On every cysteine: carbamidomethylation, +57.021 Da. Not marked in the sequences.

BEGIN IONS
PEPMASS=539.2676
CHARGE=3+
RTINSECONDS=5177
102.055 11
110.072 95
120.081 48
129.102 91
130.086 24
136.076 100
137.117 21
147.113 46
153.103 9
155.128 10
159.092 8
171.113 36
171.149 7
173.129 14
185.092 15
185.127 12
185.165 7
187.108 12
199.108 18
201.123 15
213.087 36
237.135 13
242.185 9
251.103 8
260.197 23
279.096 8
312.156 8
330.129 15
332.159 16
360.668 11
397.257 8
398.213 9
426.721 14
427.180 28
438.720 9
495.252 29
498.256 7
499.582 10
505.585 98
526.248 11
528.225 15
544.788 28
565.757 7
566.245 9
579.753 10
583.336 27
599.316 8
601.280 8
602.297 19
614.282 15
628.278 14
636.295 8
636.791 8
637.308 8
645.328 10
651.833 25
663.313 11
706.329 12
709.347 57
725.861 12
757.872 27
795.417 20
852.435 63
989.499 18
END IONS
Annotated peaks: y1+ +K at 147.113; y2+ +L at 260.197; y3+ +H at 397.257; y4+ +W at 583.336; y6+ +PD at 795.417; y6++ at 398.213; y7+ +G at 852.435; y7++ at 426.721; y8+ +H at 989.499; y8++ at 495.252; y9++ +V at 544.788; y10++ +D at 602.297; y11++ +V at 651.833; y12++ +D at 709.347; y13++ +P at 757.872; y13+++ at 505.585; b2+ +TP at 199.108; b5+ +DVD at 528.225; y1-H2O+ at 129.102; y1-NH3+ at 130.086; y2-H2O+ at 242.185; a2+ at 171.113; int(PD-CO) at 185.092; int(PD) at 213.087; int(VH) at 237.135; int(PDV) at 312.156; int(DVD) at 330.129; int(PDVD) at 427.180; int(PDVDV) at 526.248; int(PDVDVH) at 663.313; Imm-H at 110.072; Imm-W at 159.092
Candidate: TPDVDVHGPDWHLK
Match probability: 0.99
Modifications: none
Monoisotopic mass: 1614.7791 Da
Precursor mass error: +1.2 ppm
Taxon: Homo sapiens
Measured neutral mass: 1614.781 Da

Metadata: This one is from Homo sapiens. Fragmentation by HCD.